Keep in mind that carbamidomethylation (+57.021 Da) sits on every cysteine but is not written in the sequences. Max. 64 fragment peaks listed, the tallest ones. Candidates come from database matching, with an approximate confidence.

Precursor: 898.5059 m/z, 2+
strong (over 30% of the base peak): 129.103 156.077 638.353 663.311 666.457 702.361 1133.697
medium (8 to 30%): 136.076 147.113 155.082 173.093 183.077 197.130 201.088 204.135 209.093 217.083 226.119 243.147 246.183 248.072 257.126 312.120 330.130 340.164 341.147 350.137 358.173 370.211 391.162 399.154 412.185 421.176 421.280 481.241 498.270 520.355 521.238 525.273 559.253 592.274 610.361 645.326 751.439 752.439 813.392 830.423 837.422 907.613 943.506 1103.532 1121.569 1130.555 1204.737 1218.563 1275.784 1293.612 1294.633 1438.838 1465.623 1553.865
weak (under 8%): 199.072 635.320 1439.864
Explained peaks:
* 147.113 = y1
* 246.183 = y2
* 666.457 = y6
* 907.613 = y9
* 1133.697 = y11
* 1204.737 = y12
* 1275.784 = y13
* 1438.838 = y14
* 1553.865 = y15
* 243.147 = b2
* 358.173 = b3
* 521.238 = b4
* 592.274 = b5
* 663.311 = b6
* 1130.555 = b11
* 129.103 = y1-18
* 226.119 = b2-17
* 340.164 = b3-18
* 341.147 = b3-17
* 635.320 = a6
* 350.137 = internal DYA
* 421.176 = internal DYAA
* 421.280 = internal LPPL
* 520.355 = internal PPLLV
* 136.076 = imm. Y
Suggested sequence: NKDYAAPEGALPPLLVK
Conf.: very high
Also possible: -
Mods: none | Elemental formula: C83H134N20O24 | Cleavages seen: 9 of 16 | Protein: Peptidase S9 prolyl oligopeptidase catalytic domain-containing protein (NEMVEDRAFT_v1g163628, A7RWV1) | Location: 406-422 | Protein's organism: Nematostella vectensis | Measured neutral mass: 1794.997 Da | Stretches of unproven order: N1-K2, P7-E8, G9-L11, P12-L15

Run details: This one is from Nematostella vectensis. The study asks how abiotic stress affects venom (toxin) production in the sea anemone Nematostella vectensis from populations along a latitudinal cline. For proteomics, female polyps from a Massachusetts and a North Carolina population were exposed to a combined stress (heat, salinity, UV) or kept at control conditions, and their proteomes were compared by label-free quantification, with control and stress samples run in pairs and technical triplicates. Conditions of this sample: material: whole polyps (3 females pooled); strain: North Carolina population; treatment: control (20 °C, normal conditions). Protease: trypsin. These are HCD spectra acquired on Q Exactive.